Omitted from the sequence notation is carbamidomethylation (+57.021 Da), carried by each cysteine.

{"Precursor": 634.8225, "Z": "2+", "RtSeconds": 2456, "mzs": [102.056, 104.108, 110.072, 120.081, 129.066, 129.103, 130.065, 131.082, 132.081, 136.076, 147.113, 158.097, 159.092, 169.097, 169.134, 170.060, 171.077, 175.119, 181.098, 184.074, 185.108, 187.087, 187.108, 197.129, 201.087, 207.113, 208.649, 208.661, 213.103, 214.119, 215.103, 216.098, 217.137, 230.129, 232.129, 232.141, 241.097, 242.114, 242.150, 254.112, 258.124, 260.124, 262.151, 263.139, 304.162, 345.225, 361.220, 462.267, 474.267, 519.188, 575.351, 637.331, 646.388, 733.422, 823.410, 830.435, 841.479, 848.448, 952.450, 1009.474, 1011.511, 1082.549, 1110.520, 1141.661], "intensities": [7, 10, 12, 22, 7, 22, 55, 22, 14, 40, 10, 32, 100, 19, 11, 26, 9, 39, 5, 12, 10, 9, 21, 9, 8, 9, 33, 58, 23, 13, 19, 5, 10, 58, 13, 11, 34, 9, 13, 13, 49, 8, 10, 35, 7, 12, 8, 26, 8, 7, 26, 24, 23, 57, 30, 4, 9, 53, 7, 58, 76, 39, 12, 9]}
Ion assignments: 175.12 y1 +R, 262.15 y2 +S, 361.22 y3 +V, 462.27 y4 +T, 575.35 y5 +L, 646.39 y6 +A, 733.42 y7 +S, 848.45 y8 +D, 1011.51 y9 +Y, 1082.55 y10 +A, 258.12 b2 +WA, 830.44 y8-H2O, 230.13 a2, 169.10 int(VS-H2O), 187.11 int(VS), 136.08 Y immonium, 159.09 W immonium
Possible identities:
* WAYDSALTVSR (good, 90%)
PTMs: none; Formula: C57H85N15O18; Mass error: +8.5 ppm; Explained intensity: 45%; Cleavages seen: 10 of 10; Measured neutral mass: 1267.630 Da

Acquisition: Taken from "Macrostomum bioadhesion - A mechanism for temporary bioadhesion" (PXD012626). Biological source: Macrostomum lignano. Proteins were subjected to digestion with trypsin. The fragmentation method was HCD, and the measurements were made on Q Exactive.